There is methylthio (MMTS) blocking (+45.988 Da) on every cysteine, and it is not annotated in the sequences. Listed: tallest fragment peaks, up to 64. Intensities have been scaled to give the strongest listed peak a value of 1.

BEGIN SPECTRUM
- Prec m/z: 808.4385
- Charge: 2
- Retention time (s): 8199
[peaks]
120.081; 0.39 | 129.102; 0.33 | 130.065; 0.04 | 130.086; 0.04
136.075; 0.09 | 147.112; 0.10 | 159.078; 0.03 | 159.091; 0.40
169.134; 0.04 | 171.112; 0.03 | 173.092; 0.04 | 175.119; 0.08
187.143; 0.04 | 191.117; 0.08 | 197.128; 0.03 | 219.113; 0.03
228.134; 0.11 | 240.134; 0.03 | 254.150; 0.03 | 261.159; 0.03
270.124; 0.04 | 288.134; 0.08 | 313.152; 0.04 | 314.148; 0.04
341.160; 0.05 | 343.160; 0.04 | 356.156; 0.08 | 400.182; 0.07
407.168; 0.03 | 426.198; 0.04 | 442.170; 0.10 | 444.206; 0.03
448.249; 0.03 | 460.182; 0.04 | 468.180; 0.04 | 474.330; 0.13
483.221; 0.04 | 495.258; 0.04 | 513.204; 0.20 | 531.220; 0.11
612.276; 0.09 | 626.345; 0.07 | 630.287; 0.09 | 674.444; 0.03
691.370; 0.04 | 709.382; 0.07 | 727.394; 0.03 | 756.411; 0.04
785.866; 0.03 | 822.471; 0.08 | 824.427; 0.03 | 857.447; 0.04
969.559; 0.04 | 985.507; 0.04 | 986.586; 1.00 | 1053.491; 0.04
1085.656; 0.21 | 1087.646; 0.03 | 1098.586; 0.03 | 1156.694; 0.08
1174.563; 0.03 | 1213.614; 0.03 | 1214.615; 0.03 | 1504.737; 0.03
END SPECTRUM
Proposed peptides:
* GDWTAVPTNSILTIK, fairly high, 90%
Molecular formula: C73H118N18O23; Calculated monoisotopic mass: 1614.8617 Da; Mass error: +0.4 ppm; Intensity explained: 63%; Cleavages seen: 6 of 14; Species: Saccharomyces cerevisiae
Interpreted peaks:
| m/z | ion |
|---|---|
| 147.112 | y1 +K |
| 474.330 | y4 +LTI |
| 674.444 | y6 +SI |
| 986.586 | y9 +PTN |
| 1085.656 | y10 +V |
| 1156.694 | y11 +A |
| 460.182 | b4 |
| 531.220 | b5 +A |
| 630.287 | b6 +V |
| 129.102 | y1-H2O |
| 130.086 | y1-NH3 |
| 969.559 | y9-NH3 |
| 442.170 | b4-H2O |
| 513.204 | b5-H2O |
| 612.276 | b6-H2O |
| 169.134 | int VP-CO |
| 171.112 | int AV |
| 173.092 | int TA |
| 197.128 | int VP |
| 270.124 | int WT-H2O |
| 288.134 | int WT |
| 313.152 | int PTN |
| 400.182 | int PTNS |
| 626.345 | int PTNSIL |
| 159.091 | immonium W |
Another precursor seems to contribute: LNIHSIIEPGHDLQTSYAFIR, charge 3, m/z 808.76; its peaks: y1 175.119, b2 228.134, y7 857.447, y8 985.507, y9 1098.586, y10 1213.614

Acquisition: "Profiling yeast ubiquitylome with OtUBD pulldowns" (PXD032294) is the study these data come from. Organism: Saccharomyces cerevisiae. Experimental condition: material: whole cell lysate, affinity pulldown eluate; medium: YPD; time: mid-exponential phase. Proteolytic enzyme: trypsin. Acquisition instrument: Q Exactive.